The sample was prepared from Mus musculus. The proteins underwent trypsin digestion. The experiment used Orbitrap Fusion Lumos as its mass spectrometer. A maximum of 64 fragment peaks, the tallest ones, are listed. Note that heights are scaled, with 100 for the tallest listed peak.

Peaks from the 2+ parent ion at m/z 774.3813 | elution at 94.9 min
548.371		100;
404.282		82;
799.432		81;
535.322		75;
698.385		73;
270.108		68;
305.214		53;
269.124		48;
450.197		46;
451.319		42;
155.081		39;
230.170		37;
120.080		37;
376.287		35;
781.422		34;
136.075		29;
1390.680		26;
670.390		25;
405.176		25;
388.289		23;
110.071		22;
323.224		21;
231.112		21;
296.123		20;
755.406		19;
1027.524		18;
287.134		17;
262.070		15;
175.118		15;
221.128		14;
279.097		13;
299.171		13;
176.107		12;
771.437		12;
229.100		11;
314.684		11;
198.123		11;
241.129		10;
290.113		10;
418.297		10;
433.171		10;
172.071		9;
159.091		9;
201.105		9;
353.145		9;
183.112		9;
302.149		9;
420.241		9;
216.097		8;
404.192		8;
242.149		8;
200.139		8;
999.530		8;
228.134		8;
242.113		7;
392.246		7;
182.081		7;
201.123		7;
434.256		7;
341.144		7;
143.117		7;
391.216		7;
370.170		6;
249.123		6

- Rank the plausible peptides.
  [TMTpro]-VMYTPMAPGNY
Reliability: 99%

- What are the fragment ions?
  136.08 [immonium Y], 182.08 [y1+], 269.12 [internal PGN], 279.10 [y2-NH3+], 296.12 [y2+], 305.21 [intact tag], 353.15 [y3+], 376.29 [a1+], 404.28 [b1+], 433.17 [y4-NH3+], 450.20 [y4+], 535.32 [b2+], 670.39 [a3+], 698.39 [b3+], 771.44 [a4+], 781.42 [b4-H2O+], 799.43 [b4+], 999.53 [a6+], 1027.52 [b6+]

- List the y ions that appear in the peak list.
  y1, y2, y3 and y4.